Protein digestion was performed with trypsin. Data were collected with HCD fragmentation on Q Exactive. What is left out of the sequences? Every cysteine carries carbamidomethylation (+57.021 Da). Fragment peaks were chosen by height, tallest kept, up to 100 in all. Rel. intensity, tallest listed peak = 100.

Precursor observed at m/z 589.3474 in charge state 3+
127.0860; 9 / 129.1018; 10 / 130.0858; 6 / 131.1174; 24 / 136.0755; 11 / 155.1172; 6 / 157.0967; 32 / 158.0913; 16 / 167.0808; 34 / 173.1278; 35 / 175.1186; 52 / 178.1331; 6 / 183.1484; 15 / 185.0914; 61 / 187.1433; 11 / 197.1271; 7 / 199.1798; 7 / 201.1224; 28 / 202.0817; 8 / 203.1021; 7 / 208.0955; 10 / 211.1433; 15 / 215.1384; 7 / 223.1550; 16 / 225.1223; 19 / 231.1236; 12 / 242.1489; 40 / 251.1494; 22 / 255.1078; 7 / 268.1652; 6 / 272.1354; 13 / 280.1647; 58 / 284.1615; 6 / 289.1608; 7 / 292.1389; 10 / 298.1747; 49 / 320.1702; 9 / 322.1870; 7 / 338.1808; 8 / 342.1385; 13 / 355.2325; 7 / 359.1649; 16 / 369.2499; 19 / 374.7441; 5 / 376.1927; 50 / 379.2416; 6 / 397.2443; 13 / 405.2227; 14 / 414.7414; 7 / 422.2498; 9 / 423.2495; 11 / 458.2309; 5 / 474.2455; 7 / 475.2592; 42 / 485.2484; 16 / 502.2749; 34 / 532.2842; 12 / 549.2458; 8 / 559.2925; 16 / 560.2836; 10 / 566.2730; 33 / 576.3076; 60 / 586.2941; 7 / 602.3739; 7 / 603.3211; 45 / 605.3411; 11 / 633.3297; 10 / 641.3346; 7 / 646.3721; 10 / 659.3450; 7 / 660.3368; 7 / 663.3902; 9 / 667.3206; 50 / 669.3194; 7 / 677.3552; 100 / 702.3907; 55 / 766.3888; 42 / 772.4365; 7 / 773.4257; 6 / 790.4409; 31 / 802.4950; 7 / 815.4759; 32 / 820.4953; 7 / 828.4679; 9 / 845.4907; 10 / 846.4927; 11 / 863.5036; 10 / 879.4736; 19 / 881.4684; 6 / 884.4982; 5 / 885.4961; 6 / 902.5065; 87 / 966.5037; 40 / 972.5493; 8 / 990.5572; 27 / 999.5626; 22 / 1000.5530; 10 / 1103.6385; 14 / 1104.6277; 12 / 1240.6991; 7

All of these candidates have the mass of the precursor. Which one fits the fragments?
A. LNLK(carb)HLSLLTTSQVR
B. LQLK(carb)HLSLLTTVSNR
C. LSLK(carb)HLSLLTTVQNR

Option: B; peptide: LQLK(carb)HLSLLTTVSNR. The counts of b and y ions that match are 1 for A, 14 for B and 3 for C.

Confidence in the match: 0.90
Peaks accounted for: {"158.0913": "y1-NH3", "175.1186": "y1", "225.1223": "b2-NH3", "242.1489": "b2", "272.1354": "y2-NH3", "289.1608": "y2", "320.1702": "internal HLS-H2O", "338.1808": "internal HLS", "355.2325": "b3", "359.1649": "y3-NH3", "376.1927": "y3", "422.2498": "internal LK(carb)H", "423.2495": "b7-H2O²⁺", "458.2309": "y4-NH3", "475.2592": "y4", "576.3076": "y5", "659.3450": "y6-H2O", "663.3902": "b5", "677.3552": "y6", "790.4409": "y7", "845.4907": "b7-H2O", "863.5036": "b7", "972.5493": "y9-H2O", "990.5572": "y9", "1103.6385": "y10", "1240.6991": "y11"}